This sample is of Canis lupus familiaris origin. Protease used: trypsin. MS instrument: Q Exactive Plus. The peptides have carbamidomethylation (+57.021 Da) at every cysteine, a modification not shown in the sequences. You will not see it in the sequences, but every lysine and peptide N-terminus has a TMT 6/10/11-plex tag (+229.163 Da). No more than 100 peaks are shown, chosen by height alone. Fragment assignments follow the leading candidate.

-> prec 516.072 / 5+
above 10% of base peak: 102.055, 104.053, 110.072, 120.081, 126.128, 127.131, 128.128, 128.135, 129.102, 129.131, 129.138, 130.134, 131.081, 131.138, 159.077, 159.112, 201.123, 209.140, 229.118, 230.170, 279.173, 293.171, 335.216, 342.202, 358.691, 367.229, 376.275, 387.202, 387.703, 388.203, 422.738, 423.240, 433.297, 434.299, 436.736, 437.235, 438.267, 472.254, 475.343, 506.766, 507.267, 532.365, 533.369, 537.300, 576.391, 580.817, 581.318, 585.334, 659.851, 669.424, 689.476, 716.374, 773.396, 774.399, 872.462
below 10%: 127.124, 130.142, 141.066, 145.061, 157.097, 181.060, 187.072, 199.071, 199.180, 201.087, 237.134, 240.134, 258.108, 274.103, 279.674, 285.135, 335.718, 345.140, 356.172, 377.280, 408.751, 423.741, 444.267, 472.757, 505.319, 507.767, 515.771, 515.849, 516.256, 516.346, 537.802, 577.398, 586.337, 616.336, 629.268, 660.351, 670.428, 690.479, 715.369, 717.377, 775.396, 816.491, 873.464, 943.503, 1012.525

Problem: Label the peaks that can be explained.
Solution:
376.275  y1
433.297  y2
532.365  y3
669.424  y4
335.216  y4^2
816.491  y5
408.751  y5^2
444.267  y6^2
537.300  y8^2
580.817  y9^2
616.336  y10^2
659.851  y11^2
367.229  b1
438.267  b2
585.334  b3
293.171  b3^2
716.374  b4
358.691  b4^2
773.396  b5
387.202  b5^2
872.462  b6
436.736  b6^2
943.503  b7
472.254  b7^2
715.369  y12-H2O^2
1012.525  b8-H2O
506.766  b8-H2O^2
129.102  GV-CO internal
131.081  AS-CO internal
141.066  AS-H2O internal
145.061  SG internal
157.097  GV internal
159.077  AS internal
187.072  GE internal
201.087  EA internal
201.123  VE-CO internal
209.140  HV-CO internal
229.118  VE internal
237.134  HV internal
258.108  GEA internal
274.103  SGE internal
285.135  FH internal
345.140  ASGE internal
356.172  AFH internal
102.055  immonium E
104.053  immonium M
110.072  immonium H
120.081  immonium F
230.170  tag ion
126.128  reporter ion
127.124  reporter ion
127.131  reporter ion
128.128  reporter ion
128.135  reporter ion
129.131  reporter ion
129.138  reporter ion
130.134  reporter ion
130.142  reporter ion
131.138  reporter ion
335.718  y4^2 isotope
377.280  y1 isotope
387.703  b5^2 isotope
388.203  b5^2 2nd isotope
434.299  y2 isotope
437.235  b6^2 isotope
472.757  b7^2 isotope
507.267  b8-H2O^2 isotope
507.767  b8-H2O^2 2nd isotope
533.369  y3 isotope
537.802  y8^2 isotope
581.318  y9^2 isotope
586.337  b3 isotope
660.351  y11^2 isotope
670.428  y4 isotope
717.377  b4 isotope
774.399  b5 isotope
775.396  b5 2nd isotope
873.464  b6 isotope

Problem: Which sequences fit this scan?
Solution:
  HAFMGVASVESASGEAFHVGK (prob. 0.99)

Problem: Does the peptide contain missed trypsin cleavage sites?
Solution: None were missed.